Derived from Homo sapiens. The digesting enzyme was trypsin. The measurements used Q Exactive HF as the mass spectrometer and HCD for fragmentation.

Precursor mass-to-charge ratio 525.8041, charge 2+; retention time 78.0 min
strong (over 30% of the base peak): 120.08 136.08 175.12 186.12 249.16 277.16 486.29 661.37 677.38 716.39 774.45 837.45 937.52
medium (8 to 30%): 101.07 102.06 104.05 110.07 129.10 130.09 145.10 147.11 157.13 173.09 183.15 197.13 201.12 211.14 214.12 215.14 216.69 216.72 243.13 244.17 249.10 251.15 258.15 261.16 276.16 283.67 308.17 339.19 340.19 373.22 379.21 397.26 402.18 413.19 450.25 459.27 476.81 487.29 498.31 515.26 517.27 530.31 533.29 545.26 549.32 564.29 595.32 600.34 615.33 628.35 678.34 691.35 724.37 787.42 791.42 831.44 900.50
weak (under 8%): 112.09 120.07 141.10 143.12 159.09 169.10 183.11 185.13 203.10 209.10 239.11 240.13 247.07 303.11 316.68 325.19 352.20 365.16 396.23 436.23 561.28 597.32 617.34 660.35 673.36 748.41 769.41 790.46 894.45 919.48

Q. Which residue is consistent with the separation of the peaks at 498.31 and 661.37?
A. Spacing 163.06 -> tyrosine (Y), residue mass 163.06.

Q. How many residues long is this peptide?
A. Peptide length = 8 residues.

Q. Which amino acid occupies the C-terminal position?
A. Residue: lysine (K).

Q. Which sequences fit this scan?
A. IYLYTHLK, 99%

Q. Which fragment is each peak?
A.
* 147.11 = y1 +K
* 397.26 = y3 +HL
* 498.31 = y4 +T
* 661.37 = y5 +Y
* 774.45 = y6 +L
* 937.52 = y7 +Y
* 277.16 = b2 +IY
* 791.42 = b6
* 129.10 = y1-H2O
* 130.09 = y1-NH3
* 249.16 = a2
* 352.20 = int THL
* 402.18 = int YTH
* 515.26 = int LYTH
* 110.07 = immonium H
* 136.08 = immonium Y